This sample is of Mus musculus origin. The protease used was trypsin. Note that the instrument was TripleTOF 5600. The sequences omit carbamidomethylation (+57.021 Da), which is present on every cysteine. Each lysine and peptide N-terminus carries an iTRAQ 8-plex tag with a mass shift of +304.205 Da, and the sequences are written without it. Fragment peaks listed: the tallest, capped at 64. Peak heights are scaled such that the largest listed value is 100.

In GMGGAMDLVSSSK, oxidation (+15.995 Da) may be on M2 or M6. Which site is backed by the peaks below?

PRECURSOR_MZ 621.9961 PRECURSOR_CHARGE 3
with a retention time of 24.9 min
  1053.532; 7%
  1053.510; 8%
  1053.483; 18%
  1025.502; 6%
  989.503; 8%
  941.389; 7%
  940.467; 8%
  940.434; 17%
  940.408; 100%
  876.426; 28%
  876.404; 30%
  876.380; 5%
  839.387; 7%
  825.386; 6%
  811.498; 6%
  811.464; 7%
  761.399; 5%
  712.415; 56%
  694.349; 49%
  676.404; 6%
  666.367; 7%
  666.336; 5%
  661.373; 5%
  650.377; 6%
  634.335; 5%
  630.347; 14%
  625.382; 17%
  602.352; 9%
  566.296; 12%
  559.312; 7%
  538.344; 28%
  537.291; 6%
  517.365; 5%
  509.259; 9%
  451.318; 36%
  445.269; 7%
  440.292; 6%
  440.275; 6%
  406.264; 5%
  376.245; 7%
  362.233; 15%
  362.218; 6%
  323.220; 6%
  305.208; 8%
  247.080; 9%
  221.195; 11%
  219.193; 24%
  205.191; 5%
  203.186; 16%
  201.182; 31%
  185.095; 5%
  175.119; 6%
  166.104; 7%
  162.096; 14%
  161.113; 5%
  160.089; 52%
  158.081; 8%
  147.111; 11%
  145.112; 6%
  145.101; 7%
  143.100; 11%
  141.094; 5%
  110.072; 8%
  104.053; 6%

With the modification at M2, the peptide reads GM(+15.99)GGAMDLVSSSK. The modification must be on M2, not on M6, to fit b3 at 566.296 and b5 at 694.349.

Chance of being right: 0.99
What each peak is: b7 (940.408) | y4 (712.415) | b5 (694.349) | y1 (451.318) | y2 (538.344) | y3 (625.382) | b1 (362.233) | b5-CH4SO (630.347) | b3 (566.296) | b8 (1053.510) | b8-CH4SO (989.503) | b4-CH4SO (559.312) | b2-CH4SO (445.269) | b6 (825.386) | a8 (1025.502) | y5 (811.498) | immonium M (104.053)